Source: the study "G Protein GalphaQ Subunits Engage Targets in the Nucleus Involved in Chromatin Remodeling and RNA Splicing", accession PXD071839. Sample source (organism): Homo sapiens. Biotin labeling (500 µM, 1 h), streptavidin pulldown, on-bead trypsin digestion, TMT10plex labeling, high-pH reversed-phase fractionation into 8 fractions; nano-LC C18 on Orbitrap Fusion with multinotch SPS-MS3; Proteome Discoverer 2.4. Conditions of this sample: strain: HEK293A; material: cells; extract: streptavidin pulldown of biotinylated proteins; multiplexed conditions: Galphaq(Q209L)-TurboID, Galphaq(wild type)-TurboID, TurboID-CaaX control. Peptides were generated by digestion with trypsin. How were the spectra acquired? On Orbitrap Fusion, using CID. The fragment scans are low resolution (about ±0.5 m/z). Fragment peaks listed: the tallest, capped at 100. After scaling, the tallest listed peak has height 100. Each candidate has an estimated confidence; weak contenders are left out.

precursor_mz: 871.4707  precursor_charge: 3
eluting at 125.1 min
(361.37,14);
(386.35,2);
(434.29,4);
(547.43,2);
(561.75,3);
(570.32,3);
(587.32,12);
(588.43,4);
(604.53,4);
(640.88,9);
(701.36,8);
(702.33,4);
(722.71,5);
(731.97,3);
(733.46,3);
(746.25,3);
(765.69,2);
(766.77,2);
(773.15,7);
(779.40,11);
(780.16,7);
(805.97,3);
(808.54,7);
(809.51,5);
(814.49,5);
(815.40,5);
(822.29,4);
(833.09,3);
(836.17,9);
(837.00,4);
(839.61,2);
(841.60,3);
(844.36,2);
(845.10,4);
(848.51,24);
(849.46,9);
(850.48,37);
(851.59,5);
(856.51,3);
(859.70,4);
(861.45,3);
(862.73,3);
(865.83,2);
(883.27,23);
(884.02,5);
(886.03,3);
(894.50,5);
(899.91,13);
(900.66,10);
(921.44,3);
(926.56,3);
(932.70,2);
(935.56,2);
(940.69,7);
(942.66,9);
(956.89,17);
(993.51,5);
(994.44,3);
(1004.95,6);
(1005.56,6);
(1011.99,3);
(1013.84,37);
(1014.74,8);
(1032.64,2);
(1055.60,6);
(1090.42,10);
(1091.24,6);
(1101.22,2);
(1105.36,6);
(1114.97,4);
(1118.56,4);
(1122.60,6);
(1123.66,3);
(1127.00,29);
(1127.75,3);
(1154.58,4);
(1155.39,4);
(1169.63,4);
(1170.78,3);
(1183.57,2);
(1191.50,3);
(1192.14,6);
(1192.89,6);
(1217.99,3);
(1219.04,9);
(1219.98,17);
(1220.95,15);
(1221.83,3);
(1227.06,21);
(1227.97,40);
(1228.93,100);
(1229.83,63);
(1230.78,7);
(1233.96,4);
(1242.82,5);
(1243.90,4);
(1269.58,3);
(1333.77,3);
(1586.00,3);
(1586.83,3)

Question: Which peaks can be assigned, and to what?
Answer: 361.37 (y2), 587.32 (y4), 701.36 (y5), 814.49 (y6), 942.66 (y7), 1055.60 (y8), 1169.63 (y9), 883.27 (y11++), 940.69 (y12++), 1090.42 (y15++), 434.29 (b1), 604.53 (b3), 733.46 (b4), 848.51 (b5), 640.88 (b6++), 779.40 (b8++), 836.17 (b9++), 899.91 (b10++), 956.89 (b11++), 1013.84 (b12++), 1127.00 (b14++), 1219.98 (b15++), 570.32 (y4-NH3), 588.43 (y4 iso1), 702.33 (y5 iso1), 849.46 (b5 iso1), 1170.78 (y9 iso1)

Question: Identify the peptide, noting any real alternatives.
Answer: [TMTpro]-EGLEDK[TMTpro]YNLQLNPEWR - almost certain

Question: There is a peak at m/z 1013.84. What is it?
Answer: For m/z 1013.84, the assignment is b12++: the first 12 residues (EGLEDKYNLQLN), charge 2+.